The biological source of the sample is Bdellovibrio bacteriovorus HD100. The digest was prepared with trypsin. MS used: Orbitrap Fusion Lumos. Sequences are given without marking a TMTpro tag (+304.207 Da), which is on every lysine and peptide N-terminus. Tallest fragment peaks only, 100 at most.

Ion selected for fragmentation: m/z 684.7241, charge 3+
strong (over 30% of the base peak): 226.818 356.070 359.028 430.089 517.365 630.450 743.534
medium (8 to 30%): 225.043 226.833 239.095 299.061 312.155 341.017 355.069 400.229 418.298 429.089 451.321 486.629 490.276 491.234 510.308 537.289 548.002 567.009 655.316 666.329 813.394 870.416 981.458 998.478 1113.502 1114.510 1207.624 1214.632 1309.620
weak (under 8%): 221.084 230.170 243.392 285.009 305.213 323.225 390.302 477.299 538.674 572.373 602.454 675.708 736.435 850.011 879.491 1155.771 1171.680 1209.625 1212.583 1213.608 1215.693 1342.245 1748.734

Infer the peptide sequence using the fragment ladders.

Taking the precursor at m/z 684.7241 with its charge of 3+, we get a neutral mass of 2051.150 Da.

y ladder (C-terminus first), start = water + proton (19.018):
y 400.229: +381.211 = an open gap
y 537.289: +137.060 = H
y 666.329: +129.040 = E
y 813.394: +147.065 = F
y 870.416: +57.022 = G
y 998.478: +128.062 = Q
y 1113.502: +115.024 = D
y 1212.583: +99.081 = V
y 1309.620: +97.037 = P
From: last y ion; to: whole peptide (MH+); difference: 742.54 = an open gap

Beginning at a proton (1.007), read the b ions from the N-terminus:
b1 418.298: +417.291 = L/I with the terminal +304.21
b2 517.365: +99.067 = V
b3 630.450: +113.085 = L/I
b4 743.534: +113.084 = L/I

Partial sequence: LVLLPVDQGFEH[381.211]. Each L may be isoleucine.

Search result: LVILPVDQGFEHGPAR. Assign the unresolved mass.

- GPAR: calculated 381.212, observed 381.211
Its calculated mass is 2051.149 Da, and the precursor gives 2051.150.

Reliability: very strong, 99%
Fragment ions:
y(4) 400.229
y(5) 537.289
y(6) 666.329
y(7) 813.394
y(8) 870.416
y(9) 998.478
y(10) 1113.502
y(11) 1212.583
y(12) 1309.620
y(12) 2+ 655.316
b(1) 418.298
b(2) 517.365
b(3) 630.450
b(4) 743.534
y(9)-NH3 981.458
y(9)-NH3 2+ 491.234
a(1) 390.302
a(3) 602.454
internal-PVD 312.155
tag ion 305.213
y(10) isotope 1114.510